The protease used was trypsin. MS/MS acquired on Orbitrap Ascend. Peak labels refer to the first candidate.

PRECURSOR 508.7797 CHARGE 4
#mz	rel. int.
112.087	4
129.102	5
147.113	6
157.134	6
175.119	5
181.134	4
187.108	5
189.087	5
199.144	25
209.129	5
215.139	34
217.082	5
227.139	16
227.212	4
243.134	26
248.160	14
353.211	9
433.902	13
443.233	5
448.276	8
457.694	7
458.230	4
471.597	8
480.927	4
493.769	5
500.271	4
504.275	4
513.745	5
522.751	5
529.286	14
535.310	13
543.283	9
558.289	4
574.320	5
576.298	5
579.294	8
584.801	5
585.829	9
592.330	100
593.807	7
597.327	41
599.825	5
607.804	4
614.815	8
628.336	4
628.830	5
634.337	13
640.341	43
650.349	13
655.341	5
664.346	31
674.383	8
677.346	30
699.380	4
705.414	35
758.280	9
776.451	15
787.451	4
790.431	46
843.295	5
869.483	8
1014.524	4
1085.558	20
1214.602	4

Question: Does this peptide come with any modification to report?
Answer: Nope.

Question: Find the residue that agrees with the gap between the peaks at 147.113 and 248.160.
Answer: Gap of 101.047 observed, consistent with residue mass 101.048 for threonine (T).

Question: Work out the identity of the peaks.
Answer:
y1 +K 147.11
y2 +T 248.16
y4 +SI 448.28
y5 +S 535.31
y6 +G 592.33
y7 +I 705.41
y7(2+) 353.21
y8 +A 776.45
y15(2+) 787.45
y17(3+) +SE 597.33
y18(3+) +E 640.34
b2 +IE 243.13
b10(2+) 579.29
b11(2+) +V 628.83
b12(2+) +A 664.35
b12(3+) 443.23
b13(3+) +I 480.93
y1-H2O 129.10
y6-H2O 574.32
b12-H2O(2+) 655.34
a2 215.14
prec-H2O(4+) 504.28
int ES-CO 189.09
int ES 217.08
imm. R-NH3 112.09

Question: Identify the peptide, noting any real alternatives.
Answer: IESEGLRKEDVAIGSSITK (confident)

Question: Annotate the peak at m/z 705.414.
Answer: The peak at m/z 705.414 is y7: the last 7 residues (IGSSITK), charge 1+.

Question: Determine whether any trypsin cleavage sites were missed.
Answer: 2 (after R7 and K8).

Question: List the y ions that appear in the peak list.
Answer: y1, y2, y4, y5, y6, y7, y8, y15, y17 and y18.